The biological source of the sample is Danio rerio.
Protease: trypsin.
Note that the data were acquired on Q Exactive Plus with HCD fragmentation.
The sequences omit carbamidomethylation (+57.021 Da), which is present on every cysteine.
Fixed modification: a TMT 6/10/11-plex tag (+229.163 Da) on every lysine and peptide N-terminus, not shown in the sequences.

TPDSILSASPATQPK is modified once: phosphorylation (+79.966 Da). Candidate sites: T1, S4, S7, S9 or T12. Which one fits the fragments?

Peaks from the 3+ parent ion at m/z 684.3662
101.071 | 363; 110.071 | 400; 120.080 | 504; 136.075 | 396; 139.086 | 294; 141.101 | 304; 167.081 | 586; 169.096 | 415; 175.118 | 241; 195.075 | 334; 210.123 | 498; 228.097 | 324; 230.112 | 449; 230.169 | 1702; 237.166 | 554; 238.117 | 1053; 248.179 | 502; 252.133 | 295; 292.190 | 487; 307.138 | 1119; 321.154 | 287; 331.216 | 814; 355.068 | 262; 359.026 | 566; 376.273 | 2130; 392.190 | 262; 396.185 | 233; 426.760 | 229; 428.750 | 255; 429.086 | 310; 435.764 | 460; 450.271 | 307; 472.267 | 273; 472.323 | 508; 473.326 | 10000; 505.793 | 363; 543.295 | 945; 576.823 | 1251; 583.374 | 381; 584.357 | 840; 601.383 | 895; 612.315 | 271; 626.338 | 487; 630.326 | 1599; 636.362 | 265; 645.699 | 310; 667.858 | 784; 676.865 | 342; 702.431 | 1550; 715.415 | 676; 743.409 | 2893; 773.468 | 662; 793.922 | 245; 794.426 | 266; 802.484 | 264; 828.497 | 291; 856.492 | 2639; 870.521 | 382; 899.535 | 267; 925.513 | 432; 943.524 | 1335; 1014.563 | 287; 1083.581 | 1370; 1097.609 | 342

The fragment evidence, b7 at 943.524 and b8 at 1014.563, agrees with S9 but not with S7. Placement on S9 fits y6 2+ at 435.764, y4 at 702.431 and y5 at 773.468; placement on T12 does not. For b4 at 630.326, b5 at 743.409 and b6 at 856.492, S9 gives a match and placement on S4 gives none. Modification site S9, peptide TPDSILSAS(+79.97)PATQPK.

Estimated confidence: secure, 99%
Identified fragments:
- y2, 473.326
- b5, 743.409
- b6, 856.492
- y1, 376.273
- cleaved tag, 230.169
- b4, 630.326
- y4, 702.431
- b9-H3PO4, 1083.581
- b7, 943.524
- b3, 543.295
- y3, 601.383
- y3-NH3, 584.357
- b1, 331.216
- a5, 715.415
- y5, 773.468
- y2 2+, 237.166
- y6 2+, 435.764
- internal TQ, 230.112
- b7-H2O, 925.513
- internal PA, 169.096
- y6, 870.521
- y3-H2O, 583.374
- Imm-Q, 101.071
- y8-H3PO4 2+, 505.793
- y9-H3PO4, 1097.609
- internal PA-CO, 141.101
- a6, 828.497
- b8, 1014.563
- b4-H2O, 612.315
- y6-H2O 2+, 426.760